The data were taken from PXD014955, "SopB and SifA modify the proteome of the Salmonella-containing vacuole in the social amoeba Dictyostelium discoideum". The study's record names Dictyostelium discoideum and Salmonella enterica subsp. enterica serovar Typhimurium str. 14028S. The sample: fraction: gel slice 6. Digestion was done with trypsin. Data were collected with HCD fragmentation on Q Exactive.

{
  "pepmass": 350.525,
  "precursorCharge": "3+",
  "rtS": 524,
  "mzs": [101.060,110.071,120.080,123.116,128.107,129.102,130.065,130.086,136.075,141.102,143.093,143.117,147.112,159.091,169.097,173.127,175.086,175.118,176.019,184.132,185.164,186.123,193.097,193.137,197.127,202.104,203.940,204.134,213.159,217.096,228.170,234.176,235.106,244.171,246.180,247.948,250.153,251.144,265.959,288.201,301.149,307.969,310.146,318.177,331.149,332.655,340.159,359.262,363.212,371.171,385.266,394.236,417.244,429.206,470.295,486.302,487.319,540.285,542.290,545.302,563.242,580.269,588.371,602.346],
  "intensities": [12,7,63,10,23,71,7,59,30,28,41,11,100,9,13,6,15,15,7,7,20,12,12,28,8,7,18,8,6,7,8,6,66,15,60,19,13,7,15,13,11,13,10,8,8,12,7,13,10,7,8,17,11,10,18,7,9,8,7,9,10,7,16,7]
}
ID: DFK[Carbamidomethyl]DQIVK - 45%; [Carbamidomethyl]-DFKDQIVK - 20%; DFKD[Carbamidomethyl]QIVK - 10%; D[Carbamidomethyl]FKDQIVK - 10%
From protein: Proliferation-associated protein A (prlA, Q1ZXG4)
Observed mass: 1048.553 Da
Matched peaks (top candidate): y1 147.112 | y2 246.180 | y3 359.262 | y4 487.319 | y5 602.346 | y6++ 394.236 | b4 563.242 | y1-H2O 129.102 | y1-NH3 130.086 | y2-H2O 228.170 | y4-NH3 470.295 | a2 235.106 | int(K[Carbamidomethyl]DQ) 429.206 | int(K[Carbamidomethyl]DQI) 542.290 | Imm-F 120.080